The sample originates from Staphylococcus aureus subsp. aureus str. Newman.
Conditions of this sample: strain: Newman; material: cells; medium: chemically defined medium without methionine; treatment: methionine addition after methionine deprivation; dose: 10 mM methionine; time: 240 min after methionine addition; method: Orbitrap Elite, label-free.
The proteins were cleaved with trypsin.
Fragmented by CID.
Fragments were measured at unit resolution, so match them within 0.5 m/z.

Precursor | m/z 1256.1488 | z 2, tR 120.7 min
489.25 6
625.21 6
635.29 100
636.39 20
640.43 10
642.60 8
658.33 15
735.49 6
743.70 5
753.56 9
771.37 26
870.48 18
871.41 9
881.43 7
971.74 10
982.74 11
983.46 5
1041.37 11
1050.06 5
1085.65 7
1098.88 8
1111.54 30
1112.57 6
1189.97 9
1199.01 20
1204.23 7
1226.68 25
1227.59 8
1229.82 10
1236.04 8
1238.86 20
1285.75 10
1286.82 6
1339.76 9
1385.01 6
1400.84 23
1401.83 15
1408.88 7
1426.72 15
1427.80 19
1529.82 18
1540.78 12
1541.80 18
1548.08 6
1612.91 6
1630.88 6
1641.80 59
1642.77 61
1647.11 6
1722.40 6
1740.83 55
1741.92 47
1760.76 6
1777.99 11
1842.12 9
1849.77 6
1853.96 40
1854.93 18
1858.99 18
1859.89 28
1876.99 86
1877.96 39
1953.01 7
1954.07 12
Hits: {"DLSDKVIVTNSIDETFVPYVEK": "confident"}
Modifications: none | Chemical formula: C113H179N25O39 | Calculated mass: 2510.2792 Da | Matched intensity: 80% | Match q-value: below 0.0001 | Protein match: Pyruvate kinase (pyk, Q99TG5) | Protein positions: 504-525 | Protein's organism: Staphylococcus aureus | Neutral mass: 2510.283 Da
Identified fragments:
m/z 635.29: y5
m/z 636.39: y5 M+1
m/z 640.43: b6-H2O
m/z 658.33: b6
m/z 753.56: b7-H2O
m/z 771.37: b7
m/z 870.48: b8
m/z 871.41: b8 M+1
m/z 881.43: y7
m/z 971.74: b9
m/z 1041.37: y18^2
m/z 1085.65: b10
m/z 1111.54: y9
m/z 1112.57: y9 M+1
m/z 1226.68: y10
m/z 1227.59: y10 M+1
m/z 1285.75: b12
m/z 1286.82: b12 M+1
m/z 1339.76: y11
m/z 1400.84: b13
m/z 1401.83: b13 M+1
m/z 1426.72: y12
m/z 1529.82: b14
m/z 1540.78: y13
m/z 1612.91: b15-H2O
m/z 1630.88: b15
m/z 1641.80: y14
m/z 1642.77: y14 M+1
m/z 1740.83: y15
m/z 1741.92: y15 M+1
m/z 1760.76: b16-NH3
m/z 1777.99: b16
m/z 1853.96: y16
m/z 1854.93: y16 M+1
m/z 1858.99: b17-H2O
m/z 1859.89: b17-NH3
m/z 1876.99: b17
m/z 1877.96: b17 M+1
m/z 1953.01: y17